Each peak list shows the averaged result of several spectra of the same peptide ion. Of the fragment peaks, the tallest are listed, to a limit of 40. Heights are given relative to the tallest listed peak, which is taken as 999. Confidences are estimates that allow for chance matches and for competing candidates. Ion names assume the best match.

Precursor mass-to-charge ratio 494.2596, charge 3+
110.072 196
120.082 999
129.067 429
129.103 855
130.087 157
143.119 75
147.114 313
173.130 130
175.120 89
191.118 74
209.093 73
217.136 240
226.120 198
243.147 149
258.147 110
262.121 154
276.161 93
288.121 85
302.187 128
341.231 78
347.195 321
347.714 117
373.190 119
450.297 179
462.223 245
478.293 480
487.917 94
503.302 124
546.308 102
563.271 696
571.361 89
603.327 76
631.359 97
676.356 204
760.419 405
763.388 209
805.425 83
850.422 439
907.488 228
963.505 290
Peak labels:
- 120.082: Imm-F
- 129.067: b2
- 129.103: y1-H2O
- 130.087: y1-NH3
- 147.114: y1
- 243.147: int NK
- 258.147: y2-H2O
- 262.121: int FN
- 276.161: y2
- 288.121: int TDA
- 347.195: y3
- 373.190: y7-H2O(2+)
- 462.223: y4
- 503.302: int FNKL
- 546.308: y10(2+)
- 563.271: y5
- 631.359: b6
- 676.356: y6
- 763.388: y7
- 805.425: b8
- 850.422: y8
- 963.505: y9
Match: GAFNKLSSLTDAEK
Probability correct: 0.99
Chemical formula: C64H105N17O23; Bond coverage: 11 of 13; Taxon: Escherichia coli

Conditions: Source organism: Escherichia coli. Spectra were acquired by HCD fragmentation.